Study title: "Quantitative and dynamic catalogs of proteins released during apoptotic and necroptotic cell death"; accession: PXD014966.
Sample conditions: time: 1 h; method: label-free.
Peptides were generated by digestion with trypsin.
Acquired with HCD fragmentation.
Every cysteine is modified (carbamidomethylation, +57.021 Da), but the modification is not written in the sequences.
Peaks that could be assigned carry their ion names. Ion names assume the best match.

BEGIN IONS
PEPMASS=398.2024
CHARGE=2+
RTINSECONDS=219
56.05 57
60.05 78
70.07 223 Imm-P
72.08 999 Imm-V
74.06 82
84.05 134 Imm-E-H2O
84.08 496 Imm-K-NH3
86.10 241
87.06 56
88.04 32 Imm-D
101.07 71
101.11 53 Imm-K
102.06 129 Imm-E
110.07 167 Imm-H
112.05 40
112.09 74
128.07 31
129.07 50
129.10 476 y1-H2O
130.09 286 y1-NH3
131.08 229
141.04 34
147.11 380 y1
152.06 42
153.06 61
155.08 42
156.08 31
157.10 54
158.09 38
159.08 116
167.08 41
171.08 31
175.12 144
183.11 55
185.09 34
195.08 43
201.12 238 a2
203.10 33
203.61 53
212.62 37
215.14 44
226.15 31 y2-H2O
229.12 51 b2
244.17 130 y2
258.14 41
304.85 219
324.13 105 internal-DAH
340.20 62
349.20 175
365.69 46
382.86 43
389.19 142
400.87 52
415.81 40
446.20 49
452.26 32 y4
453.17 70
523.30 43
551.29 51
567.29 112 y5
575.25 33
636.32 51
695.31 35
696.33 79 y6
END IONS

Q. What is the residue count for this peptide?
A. Length: 7 residues.

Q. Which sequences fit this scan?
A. {"VEDAHPK": "very strong, 98%"}